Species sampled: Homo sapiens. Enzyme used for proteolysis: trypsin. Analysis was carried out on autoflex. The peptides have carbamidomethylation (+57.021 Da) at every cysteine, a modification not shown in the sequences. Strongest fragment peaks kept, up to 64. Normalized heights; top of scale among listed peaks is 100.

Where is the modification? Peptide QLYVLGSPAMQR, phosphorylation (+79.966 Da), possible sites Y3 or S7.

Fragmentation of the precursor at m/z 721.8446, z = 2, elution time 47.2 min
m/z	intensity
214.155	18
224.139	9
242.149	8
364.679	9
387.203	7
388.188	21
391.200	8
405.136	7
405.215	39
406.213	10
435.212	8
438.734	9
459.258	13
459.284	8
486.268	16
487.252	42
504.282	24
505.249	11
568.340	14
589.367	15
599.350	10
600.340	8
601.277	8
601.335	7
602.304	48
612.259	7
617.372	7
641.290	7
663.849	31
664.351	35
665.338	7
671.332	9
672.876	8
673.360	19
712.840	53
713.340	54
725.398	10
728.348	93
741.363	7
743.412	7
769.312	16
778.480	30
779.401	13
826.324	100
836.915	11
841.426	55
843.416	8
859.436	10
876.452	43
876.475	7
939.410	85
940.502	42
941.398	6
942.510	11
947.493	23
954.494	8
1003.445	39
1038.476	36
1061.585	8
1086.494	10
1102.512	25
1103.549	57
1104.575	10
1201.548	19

The site turns out to be S7: QLYVLGS[+79.9663]PAMQR. The signal assigned to b3+ at 405.215, y7+ at 826.324 and y8+ at 939.410 is compatible with S7 and not with Y3.

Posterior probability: 99%
Peak labels: y4+ at 505.249, y5+ at 602.304, y6+ at 769.312, y7+ at 826.324, y8+ at 939.410, y9+ at 1038.476, y10+ at 1201.548, y10++ at 601.277, b2+ at 242.149, b3+ at 405.215, b4+ at 504.282, b5+ at 617.372, y6-H3PO4+ at 671.332, y7-H3PO4+ at 728.348, y7-H3PO4++ at 364.679, y8-H3PO4+ at 841.426, y9-H3PO4+ at 940.502, y10-H3PO4+ at 1103.549, b2-H2O+ at 224.139, b3-H2O+ at 387.203, b3-NH3+ at 388.188, b4-H2O+ at 486.268, b4-NH3+ at 487.252, b5-H2O+ at 599.350, b5-NH3+ at 600.340, b7-H3PO4+ at 743.412, a2+ at 214.155, a5+ at 589.367, prec-H2O++ at 712.840, prec-NH3++ at 713.340